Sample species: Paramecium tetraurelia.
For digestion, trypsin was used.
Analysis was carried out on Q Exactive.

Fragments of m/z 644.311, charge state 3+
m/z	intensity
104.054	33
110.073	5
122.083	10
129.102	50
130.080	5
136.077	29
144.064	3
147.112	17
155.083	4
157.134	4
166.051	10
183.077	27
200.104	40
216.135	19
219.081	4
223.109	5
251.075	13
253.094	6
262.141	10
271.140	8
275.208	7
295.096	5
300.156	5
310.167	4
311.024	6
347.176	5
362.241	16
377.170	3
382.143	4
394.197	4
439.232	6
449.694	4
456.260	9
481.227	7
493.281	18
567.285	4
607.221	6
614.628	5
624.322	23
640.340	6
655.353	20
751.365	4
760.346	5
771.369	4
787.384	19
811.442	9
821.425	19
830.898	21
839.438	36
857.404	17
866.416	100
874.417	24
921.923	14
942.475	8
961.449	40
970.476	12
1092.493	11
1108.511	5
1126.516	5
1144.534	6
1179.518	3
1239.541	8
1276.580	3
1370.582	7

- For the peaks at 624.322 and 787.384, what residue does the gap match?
  The peaks are 163.062 apart, matching tyrosine (Y) with residue mass 163.063.

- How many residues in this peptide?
  Peptide length = 17 residues.

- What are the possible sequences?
  AQALRDPSMSSYMMSKK
Conf.: 99%
Competing matches: none

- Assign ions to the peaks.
  y15++ 866.416
y1-H2O 129.102
y8 961.449
b2 200.104
b8 839.438
Imm-M 104.054
Imm-Y 136.077
b2-NH3 183.077
y7 874.417
y5 624.322
y14++ 830.898
b6 655.353
y6 787.384
int SK 216.135
b8-H2O 821.425
y4 493.281
y1 147.112
y3 362.241
y16-NH3++ 921.923
b9 970.476
y9 1092.493
int ALRD 456.260
a8 811.442
b3 271.140
y2 275.208
y8++ 481.227
b11 1144.534
int MSK 347.176
y6++ 394.197
int SYM 382.143
int SM 219.081
y11 1276.580
y10 1179.518

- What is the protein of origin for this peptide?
  Histidine kinase/HSP90-like ATPase domain-containing protein (GSPATT00015293001, A0DBI1), residues 593 to 609 (other genes whose proteins hold it: 5).

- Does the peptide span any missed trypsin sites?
  2 left uncut: after R5 and K16.

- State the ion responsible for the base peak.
  Identity of m/z 866.416: y15++ - the last 15 residues (ALRDPSMSSYMMSKK), charge 2+.

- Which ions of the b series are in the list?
  b2, b3, b6, b8, b9 and b11.